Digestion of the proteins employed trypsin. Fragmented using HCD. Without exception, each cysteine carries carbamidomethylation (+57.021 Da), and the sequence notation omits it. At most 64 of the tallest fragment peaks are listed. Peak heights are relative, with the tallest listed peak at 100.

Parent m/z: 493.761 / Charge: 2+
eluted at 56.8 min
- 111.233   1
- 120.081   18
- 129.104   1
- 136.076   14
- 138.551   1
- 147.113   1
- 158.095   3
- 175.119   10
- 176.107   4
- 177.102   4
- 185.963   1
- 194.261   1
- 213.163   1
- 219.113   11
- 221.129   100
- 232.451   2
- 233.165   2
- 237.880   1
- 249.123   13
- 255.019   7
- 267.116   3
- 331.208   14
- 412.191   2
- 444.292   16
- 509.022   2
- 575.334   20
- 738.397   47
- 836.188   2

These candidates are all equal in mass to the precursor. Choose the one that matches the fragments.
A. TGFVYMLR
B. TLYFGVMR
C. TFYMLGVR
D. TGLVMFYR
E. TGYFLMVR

C

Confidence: high
Annotation: imm F 120.081; imm Y 136.076; y1-NH3+ 158.095; y1+ 175.119; a2+ 221.129; b2+ 249.123; y3+ 331.208; b3+ 412.191; y4+ 444.292; y5+ 575.334; y6+ 738.397